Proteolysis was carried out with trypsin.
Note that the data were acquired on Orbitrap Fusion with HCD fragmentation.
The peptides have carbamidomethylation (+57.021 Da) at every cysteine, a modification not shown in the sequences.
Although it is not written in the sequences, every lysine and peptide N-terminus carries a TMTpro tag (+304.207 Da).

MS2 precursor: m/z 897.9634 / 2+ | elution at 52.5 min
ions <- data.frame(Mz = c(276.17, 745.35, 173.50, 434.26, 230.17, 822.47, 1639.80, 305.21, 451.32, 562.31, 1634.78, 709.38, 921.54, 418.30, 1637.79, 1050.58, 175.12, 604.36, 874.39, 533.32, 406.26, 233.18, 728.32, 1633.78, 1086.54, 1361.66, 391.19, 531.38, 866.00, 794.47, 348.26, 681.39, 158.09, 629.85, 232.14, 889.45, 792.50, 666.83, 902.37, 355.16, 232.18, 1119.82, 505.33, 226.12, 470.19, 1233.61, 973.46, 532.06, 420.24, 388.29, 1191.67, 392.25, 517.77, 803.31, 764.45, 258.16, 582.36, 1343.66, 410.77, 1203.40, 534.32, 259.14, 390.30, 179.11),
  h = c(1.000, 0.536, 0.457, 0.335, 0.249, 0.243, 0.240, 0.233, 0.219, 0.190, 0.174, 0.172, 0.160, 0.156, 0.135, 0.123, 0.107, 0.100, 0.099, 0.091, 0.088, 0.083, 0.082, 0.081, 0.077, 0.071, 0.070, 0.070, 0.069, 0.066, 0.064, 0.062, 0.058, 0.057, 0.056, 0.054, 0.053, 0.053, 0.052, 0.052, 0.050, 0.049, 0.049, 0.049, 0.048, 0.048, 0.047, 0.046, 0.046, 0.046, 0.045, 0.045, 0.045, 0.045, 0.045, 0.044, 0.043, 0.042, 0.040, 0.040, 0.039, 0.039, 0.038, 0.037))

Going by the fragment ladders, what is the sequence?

In neutral form, the 2+ precursor at m/z 897.9634 has a mass of 1793.912 Da.

With water plus a proton (19.018) as the starting point, the y ladder from the C-terminus reads:
y1 175.12: +156.10 = R
y2 276.17: +101.05 = T
y3 391.19: +115.02 = D
y? 745.35: +354.16 = an open gap
y? 874.39: +129.04 = E
y? 973.46: +99.07 = V
y? 1086.54: +113.08 = L/I
y? 1233.61: +147.07 = F
y? 1361.66: +128.05 = Q
The whole peptide (MH+) lies 433.26 above the last y ion, matching E with the terminal +304.21

b ions: N-terminus first, starting mass one proton (1.007):
b1 434.26: +433.25 = E with the terminal +304.21
b2 562.31: +128.05 = Q
b3 709.38: +147.07 = F
b4 822.47: +113.09 = L/I
b5 921.54: +99.07 = V
b6 1050.58: +129.04 = E

Sequence with mass gaps: EQFLVE{354.16}DTR. Mass does not tell L from I, so L stands for either.

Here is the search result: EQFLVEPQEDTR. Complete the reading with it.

Gap 354.16 -> PQE (354.154)
The peptide's calculated mass is 1793.912 Da.

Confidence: 99%
Fragment annotation:
mz,ion
158.09,y1-NH3
175.12,y1
226.12,int. PQ
258.16,y2-H2O
259.14,y2-NH3
276.17,y2
305.21,whole tag
355.16,int. EPQ
391.19,y3
406.26,a1
434.26,b1
470.19,int. PQED
534.32,a2
562.31,b2
681.39,a3
709.38,b3
728.32,y6-NH3
745.35,y6
794.47,a4
822.47,b4
874.39,y7
889.45,prec-NH3(2+)
921.54,b5
973.46,y8
1050.58,b6
1086.54,y9
1233.61,y10
1343.66,y11-H2O
1361.66,y11